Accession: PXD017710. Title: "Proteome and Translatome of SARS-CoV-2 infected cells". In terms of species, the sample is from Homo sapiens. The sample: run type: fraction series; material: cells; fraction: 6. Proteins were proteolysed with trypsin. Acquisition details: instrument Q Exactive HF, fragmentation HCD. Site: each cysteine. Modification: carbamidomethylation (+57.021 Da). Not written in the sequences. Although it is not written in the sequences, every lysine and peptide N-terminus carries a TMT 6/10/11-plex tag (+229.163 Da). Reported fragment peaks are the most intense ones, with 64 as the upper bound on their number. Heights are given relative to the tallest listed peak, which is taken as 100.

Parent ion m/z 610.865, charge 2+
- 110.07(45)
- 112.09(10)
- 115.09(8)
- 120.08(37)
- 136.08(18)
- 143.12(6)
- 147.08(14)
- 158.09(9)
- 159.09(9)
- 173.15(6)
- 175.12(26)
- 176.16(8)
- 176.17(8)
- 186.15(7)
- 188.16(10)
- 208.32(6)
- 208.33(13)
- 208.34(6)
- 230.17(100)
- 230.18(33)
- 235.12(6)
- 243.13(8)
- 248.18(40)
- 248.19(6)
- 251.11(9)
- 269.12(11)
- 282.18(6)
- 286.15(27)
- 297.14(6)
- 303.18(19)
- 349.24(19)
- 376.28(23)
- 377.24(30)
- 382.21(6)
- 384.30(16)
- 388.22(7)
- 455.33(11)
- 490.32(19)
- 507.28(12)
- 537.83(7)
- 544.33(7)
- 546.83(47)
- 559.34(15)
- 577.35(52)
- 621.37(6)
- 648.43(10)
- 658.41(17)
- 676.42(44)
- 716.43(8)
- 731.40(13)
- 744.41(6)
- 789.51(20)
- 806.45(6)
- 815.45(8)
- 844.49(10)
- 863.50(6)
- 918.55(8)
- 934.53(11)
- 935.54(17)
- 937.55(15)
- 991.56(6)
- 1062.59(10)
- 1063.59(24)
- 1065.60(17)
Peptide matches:
1. FLSVLERQ (0.99)
Modifications: only the fixed ones; Bonds covered: 7 of 7; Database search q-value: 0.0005; Source protein: Epoxide hydrolase 1 (EPHX1, P07099); Position in protein: 448-455; Taxon: Homo sapiens; Precursor neutral mass: 1219.715 Da
Ions assigned: {"230.17": "whole tag", "577.35": "b3", "676.42": "b4", "120.08": "imm. F", "377.24": "b1", "286.15": "y2-NH3", "789.51": "b5", "303.18": "y2", "490.32": "b2", "349.24": "a1", "658.41": "b4-H2O", "559.34": "b3-H2O", "147.08": "y1", "731.40": "y6", "112.09": "imm. R-NH3", "844.49": "y7", "648.43": "a4", "918.55": "b6", "537.83": "b7++"}